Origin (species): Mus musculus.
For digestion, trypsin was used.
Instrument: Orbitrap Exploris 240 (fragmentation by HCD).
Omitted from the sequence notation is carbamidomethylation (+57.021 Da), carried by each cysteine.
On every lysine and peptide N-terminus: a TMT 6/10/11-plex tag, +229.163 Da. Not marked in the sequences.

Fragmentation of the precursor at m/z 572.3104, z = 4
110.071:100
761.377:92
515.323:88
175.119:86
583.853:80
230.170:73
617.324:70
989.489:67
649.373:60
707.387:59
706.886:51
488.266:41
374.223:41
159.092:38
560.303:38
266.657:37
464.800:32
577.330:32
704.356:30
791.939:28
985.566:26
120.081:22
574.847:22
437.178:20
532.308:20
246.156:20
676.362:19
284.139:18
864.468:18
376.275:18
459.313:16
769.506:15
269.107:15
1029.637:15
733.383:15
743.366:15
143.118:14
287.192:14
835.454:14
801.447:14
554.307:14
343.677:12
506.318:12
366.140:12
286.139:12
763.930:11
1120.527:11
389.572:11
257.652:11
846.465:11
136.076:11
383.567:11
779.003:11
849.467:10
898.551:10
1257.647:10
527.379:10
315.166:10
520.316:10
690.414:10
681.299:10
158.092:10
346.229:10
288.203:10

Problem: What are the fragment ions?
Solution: 110.071 (immonium H); 158.092 (y1-NH3); 159.092 (immonium W); 175.119 (y1); 230.170 (whole tag); 269.107 (internal MH); 284.139 (internal PW); 286.139 (internal GLD); 287.192 (b1); 288.203 (y2); 315.166 (internal GSGL); 346.229 (a2); 374.223 (b2); 389.572 (y7+++); 459.313 (internal TK); 464.800 (y5++); 506.318 (y6-H2O++); 515.323 (y6++); 532.308 (a3); 554.307 (y4-NH3); 560.303 (b3); 574.847 (y7-H2O++); 583.853 (y7++); 617.324 (b4); 649.373 (y8++); 676.362 (a5); 704.356 (b5); 706.886 (y9++); 707.387 (y9++ isotope); 733.383 (a6); 743.366 (b6-H2O); 761.377 (b6); 791.939 (y11++); 835.454 (y12++); 989.489 (b8); 1029.637 (y6); 1120.527 (b9)

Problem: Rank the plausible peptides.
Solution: GSWGSGLDMHTKPWIR
Confidence: very strong

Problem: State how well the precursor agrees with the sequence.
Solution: The theoretical value, m/z 572.3109, yields a relative error of -0.9 ppm.